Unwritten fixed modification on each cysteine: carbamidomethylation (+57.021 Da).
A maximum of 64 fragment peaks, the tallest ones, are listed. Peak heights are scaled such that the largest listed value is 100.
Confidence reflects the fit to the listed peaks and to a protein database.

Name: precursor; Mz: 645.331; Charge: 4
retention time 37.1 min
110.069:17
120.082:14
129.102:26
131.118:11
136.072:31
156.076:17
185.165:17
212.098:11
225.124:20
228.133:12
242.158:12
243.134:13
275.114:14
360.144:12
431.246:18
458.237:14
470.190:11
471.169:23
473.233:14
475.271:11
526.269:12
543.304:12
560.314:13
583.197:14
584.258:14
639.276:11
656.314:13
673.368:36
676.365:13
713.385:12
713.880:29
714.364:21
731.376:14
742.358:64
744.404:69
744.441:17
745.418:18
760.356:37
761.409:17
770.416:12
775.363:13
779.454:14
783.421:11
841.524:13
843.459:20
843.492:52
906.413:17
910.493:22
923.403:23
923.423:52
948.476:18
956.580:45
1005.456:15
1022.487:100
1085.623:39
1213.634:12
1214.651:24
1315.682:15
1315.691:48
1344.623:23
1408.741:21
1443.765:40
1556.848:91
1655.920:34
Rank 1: KQGGSQSSYVLQTEELVANKQQR [almost certain]
PTMs: none | Bonds covered: 12 of 22 | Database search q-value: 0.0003 | Neutral mass: 2577.295 Da | Stretches of unproven order: K1-S5, Q6-S8, N19-R23
What each peak is:
225.124	internal-EL-18
243.134	internal-EL
458.237	b5
543.304	y9^2
673.368	y5
713.385	y12-18^2
713.880	y12-17^2
742.358	b8-18
744.404	y6
760.356	b8
770.416	y13-17^2
843.492	y7
906.413	b9-17
923.423	b9
956.580	y8
1005.456	b10-17
1022.487	b10
1085.623	y9
1214.651	y10
1315.691	y11
1443.765	y12
1556.848	y13
1655.920	y14

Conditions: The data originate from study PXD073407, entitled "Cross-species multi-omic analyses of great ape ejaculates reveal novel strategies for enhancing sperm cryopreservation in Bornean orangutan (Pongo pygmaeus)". Species in the dataset: Pan troglodytes and Pongo pygmaeus. Experimental condition: material: seminal plasma. Proteins were subjected to digestion with trypsin. Which instrument? Orbitrap Fusion.